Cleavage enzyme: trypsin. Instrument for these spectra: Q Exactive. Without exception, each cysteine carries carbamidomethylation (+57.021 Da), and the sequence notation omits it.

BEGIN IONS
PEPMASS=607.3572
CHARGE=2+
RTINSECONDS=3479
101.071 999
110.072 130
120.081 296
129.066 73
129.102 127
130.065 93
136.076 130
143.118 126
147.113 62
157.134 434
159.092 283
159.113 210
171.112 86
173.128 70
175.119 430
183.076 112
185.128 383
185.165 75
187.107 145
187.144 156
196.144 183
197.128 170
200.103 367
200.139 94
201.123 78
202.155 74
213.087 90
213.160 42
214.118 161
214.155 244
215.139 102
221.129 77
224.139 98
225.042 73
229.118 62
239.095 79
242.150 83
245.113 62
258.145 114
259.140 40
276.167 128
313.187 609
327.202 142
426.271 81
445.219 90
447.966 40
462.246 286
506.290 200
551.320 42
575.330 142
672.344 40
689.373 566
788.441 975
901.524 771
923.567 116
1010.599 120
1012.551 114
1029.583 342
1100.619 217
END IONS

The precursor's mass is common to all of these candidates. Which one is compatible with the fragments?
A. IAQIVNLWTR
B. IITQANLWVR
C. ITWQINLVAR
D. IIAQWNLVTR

Answer A: IAQIVNLWTR. The b and y ions that match come to 12 for A, 2 for B, 3 for C and 5 for D.

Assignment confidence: 0.99
Matched peaks:
101.071  Imm-Q
157.134  a2
159.092  Imm-W
175.119  y1
185.128  b2
185.165  int. IV-28
200.103  int. AQ
213.160  int. IV
214.118  int. VN
214.155  int. QI-28
242.150  int. QI
259.140  y2-17
276.167  y2
313.187  b3
327.202  int. IVN
426.271  b4
445.219  y3-17
462.246  y3
506.290  y8-18^2
575.330  y4
672.344  y5-17
689.373  y5
788.441  y6
901.524  y7
1012.551  y8-17
1029.583  y8
1100.619  y9